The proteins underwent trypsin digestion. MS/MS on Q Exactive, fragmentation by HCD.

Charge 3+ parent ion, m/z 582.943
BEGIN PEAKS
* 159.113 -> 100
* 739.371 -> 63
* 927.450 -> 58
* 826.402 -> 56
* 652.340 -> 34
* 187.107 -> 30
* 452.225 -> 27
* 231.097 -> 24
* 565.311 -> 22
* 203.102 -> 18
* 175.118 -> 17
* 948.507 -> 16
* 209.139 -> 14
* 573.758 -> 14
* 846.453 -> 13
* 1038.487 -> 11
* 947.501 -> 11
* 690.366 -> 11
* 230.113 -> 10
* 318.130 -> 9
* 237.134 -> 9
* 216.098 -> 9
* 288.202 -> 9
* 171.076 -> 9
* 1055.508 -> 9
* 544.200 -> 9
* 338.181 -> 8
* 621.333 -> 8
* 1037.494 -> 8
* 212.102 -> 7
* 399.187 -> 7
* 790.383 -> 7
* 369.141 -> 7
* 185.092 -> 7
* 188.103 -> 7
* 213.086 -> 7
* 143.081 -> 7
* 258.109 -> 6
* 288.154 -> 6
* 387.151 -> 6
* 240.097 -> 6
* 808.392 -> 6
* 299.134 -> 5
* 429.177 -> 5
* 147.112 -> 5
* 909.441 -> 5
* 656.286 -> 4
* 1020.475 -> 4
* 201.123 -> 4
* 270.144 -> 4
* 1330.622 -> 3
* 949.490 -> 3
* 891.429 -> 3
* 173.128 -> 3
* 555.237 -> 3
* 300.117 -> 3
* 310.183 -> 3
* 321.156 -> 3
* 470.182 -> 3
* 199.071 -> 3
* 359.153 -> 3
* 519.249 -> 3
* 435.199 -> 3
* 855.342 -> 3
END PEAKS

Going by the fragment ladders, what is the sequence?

For precursor m/z 582.943 and charge 3+: neutral mass 1745.807 Da.

With water plus a proton (19.018) as the starting point, the y ladder from the C-terminus reads:
y1 175.118: +156.100 = R
y2 338.181: +163.063 = Y
y3 452.225: +114.044 = N
y4 565.311: +113.086 = L/I
y5 652.340: +87.029 = S
y6 739.371: +87.031 = S
y7 826.402: +87.031 = S
y8 927.450: +101.048 = T
y9 1055.508: +128.058 = Q
y ion 1330.622: +275.114 = possibly F + Q, or K + M(+15.99)
MH+ - last y ion: 416.19 = an open gap

From the N-terminus, the b series, with one proton (1.007) as its origin:
b2 187.107: +186.100 = possibly S + V
b3 288.154: +101.047 = T

From b 288.154, y 1330.622 and the neutral mass: 129.05 = E

From these steps alone: <gap 186.100>TE<gap 275.114>QTSSSLNYR. Mass does not tell L from I, so L stands for either.

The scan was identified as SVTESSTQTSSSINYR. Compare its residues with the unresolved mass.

The gap of 186.100 is SV, calculated 186.100.
The gap of 275.114 is SST, calculated 275.112.
Calculated mass 1745.807 Da; observed 1745.807 Da.

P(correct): 99%
Peak labels: 159.113 (a(2)), 173.128 (int(VT-CO)), 175.118 (y(1)), 187.107 (b(2)), 201.123 (int(VT)), 203.102 (int(TE-CO)), 212.102 (int(TQ-H2O)), 213.086 (int(TE-H2O)), 230.113 (int(TQ)), 231.097 (int(TE)), 270.144 (b(3)-H2O), 288.154 (b(3)), 300.117 (int(TES-H2O)), 318.130 (int(TES)), 321.156 (y(2)-NH3), 338.181 (y(2)), 399.187 (b(4)-H2O), 435.199 (y(3)-NH3), 452.225 (y(3)), 519.249 (y(9)-H2O 2+), 565.311 (y(4)), 652.340 (y(5)), 739.371 (y(6)), 808.392 (y(7)-H2O), 826.402 (y(7)), 909.441 (y(8)-H2O), 927.450 (y(8)), 1037.494 (y(9)-H2O), 1038.487 (y(9)-NH3), 1055.508 (y(9)), 1330.622 (y(12))